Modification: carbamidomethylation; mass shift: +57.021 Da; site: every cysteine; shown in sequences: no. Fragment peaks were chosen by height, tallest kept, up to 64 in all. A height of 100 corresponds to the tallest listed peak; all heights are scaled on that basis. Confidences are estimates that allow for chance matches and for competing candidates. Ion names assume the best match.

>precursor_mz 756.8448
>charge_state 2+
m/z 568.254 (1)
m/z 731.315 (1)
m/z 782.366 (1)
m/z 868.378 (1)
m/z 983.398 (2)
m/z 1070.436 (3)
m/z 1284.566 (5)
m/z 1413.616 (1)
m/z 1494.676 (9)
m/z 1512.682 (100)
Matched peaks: 568.254 y4, 731.315 y5 +Y, 868.378 y6 +H, 983.398 y7 +D, 1070.436 y8 +S, 1284.566 y9 +K[+86.0368], 1413.616 y10 +E, 782.366 b6, 1512.682 p
Peptide call: VEK[+86.0368]SDHYFMDR
Reliability: possible
Other candidates: -
Measured neutral mass: 1511.675 Da

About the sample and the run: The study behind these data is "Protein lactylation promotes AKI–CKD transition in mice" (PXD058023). organism=Mus musculus. Sample conditions: material: kidney. Digested with trypsin. Mass spectrometer: timsTOF Pro. Multiply charged fragments may be listed at their singly charged m/z, since the data were charge-deconvoluted.